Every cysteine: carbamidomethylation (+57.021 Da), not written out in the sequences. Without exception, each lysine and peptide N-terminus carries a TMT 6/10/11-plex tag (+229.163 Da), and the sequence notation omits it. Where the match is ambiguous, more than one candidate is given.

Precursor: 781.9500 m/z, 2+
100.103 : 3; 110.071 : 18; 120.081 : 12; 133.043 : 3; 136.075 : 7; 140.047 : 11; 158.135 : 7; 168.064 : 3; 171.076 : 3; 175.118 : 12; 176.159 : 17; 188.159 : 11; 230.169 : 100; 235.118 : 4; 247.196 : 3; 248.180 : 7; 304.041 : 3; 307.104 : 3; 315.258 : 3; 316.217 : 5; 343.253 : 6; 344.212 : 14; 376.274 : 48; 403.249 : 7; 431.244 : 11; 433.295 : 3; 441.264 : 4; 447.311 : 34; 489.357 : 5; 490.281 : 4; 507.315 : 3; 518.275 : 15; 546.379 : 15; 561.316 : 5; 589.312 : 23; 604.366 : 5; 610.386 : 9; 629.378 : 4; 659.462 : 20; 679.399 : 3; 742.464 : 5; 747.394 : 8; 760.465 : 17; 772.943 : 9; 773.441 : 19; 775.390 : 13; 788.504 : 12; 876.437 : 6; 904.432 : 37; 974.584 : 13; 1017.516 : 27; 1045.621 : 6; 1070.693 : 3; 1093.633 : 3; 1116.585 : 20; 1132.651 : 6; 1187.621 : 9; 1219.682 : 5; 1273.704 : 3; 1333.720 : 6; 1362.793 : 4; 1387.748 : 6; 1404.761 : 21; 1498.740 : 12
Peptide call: NSSAWELVAK [99%]
Mods: only the fixed ones
Molecular formula: C65[13C]8H117N15[15N]2O20
Calculated monoisotopic mass: 1561.8870 Da
Share of listed intensity explained: 66%
Cleavages seen: 9 of 9
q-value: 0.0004
Protein match: Uncharacterized protein (NEMVEDRAFT_v1g224004, A7T909)
Protein's organism: Nematostella vectensis
Observed mass: 1561.885 Da
What each peak is: whole tag (230.169) | a1 (316.217) | b1 (344.212) | y1 (376.274) | a2 (403.249) | b2 (431.244) | y2 (447.311) | a3 (490.281) | b3 (518.275) | y3 (546.379) | a4 (561.316) | b4 (589.312) | y4 (659.462) | a5 (747.394) | prec-H2O^2 (772.943) | prec-NH3^2 (773.441) | b5 (775.390) | y5 (788.504) | a6 (876.437) | b6 (904.432) | y6 (974.584) | b7 (1017.516) | y7 (1045.621) | b8 (1116.585) | y8 (1132.651) | b9 (1187.621) | y9 (1219.682)

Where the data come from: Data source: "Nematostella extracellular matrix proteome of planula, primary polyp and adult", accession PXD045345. The analysed material came from Nematostella vectensis. Sample details: material: decellularized mesoglea (extracellular matrix). Protein cleavage by trypsin. The mass spectrometer was Q Exactive.